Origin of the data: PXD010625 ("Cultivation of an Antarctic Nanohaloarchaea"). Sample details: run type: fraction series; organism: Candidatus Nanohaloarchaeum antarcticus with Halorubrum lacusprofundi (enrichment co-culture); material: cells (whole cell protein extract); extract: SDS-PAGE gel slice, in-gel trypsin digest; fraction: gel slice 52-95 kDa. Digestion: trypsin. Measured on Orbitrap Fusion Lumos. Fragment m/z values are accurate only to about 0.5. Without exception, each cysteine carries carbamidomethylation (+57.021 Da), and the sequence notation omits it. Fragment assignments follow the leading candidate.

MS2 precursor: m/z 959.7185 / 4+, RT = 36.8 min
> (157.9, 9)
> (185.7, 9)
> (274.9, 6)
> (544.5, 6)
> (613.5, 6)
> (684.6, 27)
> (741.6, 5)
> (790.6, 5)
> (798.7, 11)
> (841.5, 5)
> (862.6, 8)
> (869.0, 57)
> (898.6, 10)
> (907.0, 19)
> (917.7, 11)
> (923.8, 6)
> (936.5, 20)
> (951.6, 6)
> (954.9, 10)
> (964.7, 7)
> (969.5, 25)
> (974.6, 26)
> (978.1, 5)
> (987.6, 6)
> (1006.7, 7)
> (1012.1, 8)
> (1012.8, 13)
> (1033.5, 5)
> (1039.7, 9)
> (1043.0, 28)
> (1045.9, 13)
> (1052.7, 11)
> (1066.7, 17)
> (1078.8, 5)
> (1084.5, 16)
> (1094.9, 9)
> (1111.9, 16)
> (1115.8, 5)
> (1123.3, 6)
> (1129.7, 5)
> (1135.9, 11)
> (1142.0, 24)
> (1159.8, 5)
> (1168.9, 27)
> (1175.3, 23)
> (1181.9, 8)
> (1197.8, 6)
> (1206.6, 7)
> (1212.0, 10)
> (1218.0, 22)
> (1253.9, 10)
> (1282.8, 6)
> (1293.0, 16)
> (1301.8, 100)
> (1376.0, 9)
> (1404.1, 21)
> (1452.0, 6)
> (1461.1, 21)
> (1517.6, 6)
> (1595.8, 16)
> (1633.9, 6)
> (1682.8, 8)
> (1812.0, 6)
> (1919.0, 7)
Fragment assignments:
| m/z | ion |
|---|---|
| 157.9 | b3²⁺ or y1-NH3 |
| 613.5 | y5 |
| 684.6 | y6 |
| 798.7 | y14²⁺ |
| 898.6 | y8 |
| 907.0 | y16²⁺ |
| 936.5 | y26³⁺ |
| 951.6 | y9-H2O |
| 954.9 | b19²⁺ |
| 964.7 | y17²⁺ |
| 969.5 | y9 |
| 1012.8 | b20²⁺ |
| 1033.5 | y19-H2O²⁺ |
| 1043.0 | y19²⁺ |
| 1084.5 | y10 |
| 1111.9 | b22-H2O²⁺ |
| 1175.3 | y33³⁺ |
| 1197.8 | y11 |
| 1206.6 | a12 |
| 1218.0 | y22²⁺ or y34³⁺ |
| 1301.8 | y24²⁺ |
| 1404.1 | y26²⁺ |
| 1517.6 | y28²⁺ |
| 1595.8 | y14 |
| 1682.8 | y31²⁺ |
Proposed peptide: ALETGDDTLNGFPAVNHGVDGCRQ[+0.9840]LIDAVDAPIEVR
Match probability: 90%
Close rivals: none found
Modifications: deamidation on Q24
Intensity explained: 51%
Observed mass: 3834.845 Da